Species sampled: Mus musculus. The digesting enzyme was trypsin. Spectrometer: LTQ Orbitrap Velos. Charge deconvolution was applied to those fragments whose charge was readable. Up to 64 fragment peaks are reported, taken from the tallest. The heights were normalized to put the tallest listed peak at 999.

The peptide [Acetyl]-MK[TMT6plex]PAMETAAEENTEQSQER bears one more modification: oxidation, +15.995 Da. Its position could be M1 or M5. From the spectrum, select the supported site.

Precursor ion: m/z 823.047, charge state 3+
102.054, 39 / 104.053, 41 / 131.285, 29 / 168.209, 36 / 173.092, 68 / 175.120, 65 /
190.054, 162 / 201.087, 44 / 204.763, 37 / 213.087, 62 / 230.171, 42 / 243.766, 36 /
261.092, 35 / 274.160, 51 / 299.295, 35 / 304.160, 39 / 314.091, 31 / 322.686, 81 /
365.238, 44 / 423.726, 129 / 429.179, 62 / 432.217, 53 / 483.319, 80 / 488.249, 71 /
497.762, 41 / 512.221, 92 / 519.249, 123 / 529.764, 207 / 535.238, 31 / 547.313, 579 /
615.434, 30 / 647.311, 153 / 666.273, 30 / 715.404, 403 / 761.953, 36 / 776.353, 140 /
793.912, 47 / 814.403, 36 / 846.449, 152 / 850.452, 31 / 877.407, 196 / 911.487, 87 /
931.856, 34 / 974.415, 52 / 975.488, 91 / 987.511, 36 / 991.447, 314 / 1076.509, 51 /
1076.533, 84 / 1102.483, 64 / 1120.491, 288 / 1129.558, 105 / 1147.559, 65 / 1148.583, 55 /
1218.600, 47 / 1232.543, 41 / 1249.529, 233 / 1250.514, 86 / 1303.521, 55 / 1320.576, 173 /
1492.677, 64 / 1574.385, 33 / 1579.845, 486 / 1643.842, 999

Agreement with b1 at 190.054, b2 at 547.313 and b4 at 715.404 is found for M1 but not for M5. The residue carrying it is M1: [Acetyl]-M[Oxidation]K[TMT6plex]PAMETAAEENTEQSQER.

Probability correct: 99%
Peak labels:
mz,ion
102.054,immonium E
104.053,immonium M
173.092,internal-TA
175.120,y1
190.054,b1
201.087,internal-AE
230.171,intact tag
261.092,internal-ME
274.160,b2++
304.160,y2
322.686,b3++
423.726,b5++
429.179,internal-PAME
432.217,y3
488.249,b6++
519.249,y4
529.764,b7-H2O++
547.313,b2
647.311,y5
715.404,b4
776.353,y6
846.449,b5
877.407,y7
911.487,b6-CH4SO
974.415,y8-NH3
975.488,b6
991.447,y8
1076.533,b7
1102.483,y9-H2O
1120.491,y9
1129.558,b8-H2O
1147.559,b8
1218.600,b9
1249.529,y10
1320.576,y11
1492.677,y13